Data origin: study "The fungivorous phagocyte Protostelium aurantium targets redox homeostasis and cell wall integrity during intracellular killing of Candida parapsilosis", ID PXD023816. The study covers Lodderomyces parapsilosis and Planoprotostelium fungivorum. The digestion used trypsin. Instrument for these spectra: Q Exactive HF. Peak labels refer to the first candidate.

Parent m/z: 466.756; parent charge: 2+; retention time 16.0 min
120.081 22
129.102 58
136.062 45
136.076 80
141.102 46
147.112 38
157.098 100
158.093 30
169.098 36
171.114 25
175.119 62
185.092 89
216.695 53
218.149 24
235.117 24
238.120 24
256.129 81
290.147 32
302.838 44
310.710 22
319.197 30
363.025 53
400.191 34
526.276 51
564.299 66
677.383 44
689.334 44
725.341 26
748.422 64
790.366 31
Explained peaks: y1 +K (147.112), y2 +A (218.149), y3 +T (319.197), y6 +GTS (564.299), y7 +I (677.383), y8 +A (748.422), b2 +SP (185.092), b3 +A (256.129), y1-18 (129.102), b3-18 (238.120), a2 (157.098), int(PA-28) (141.102), int(PA) (169.098), int(IG) (171.114)
Peptide call: SPAIGTSTAK
Match probability: 0.99
Theoretical neutral mass: 931.4975 Da
Matched intensity: 53%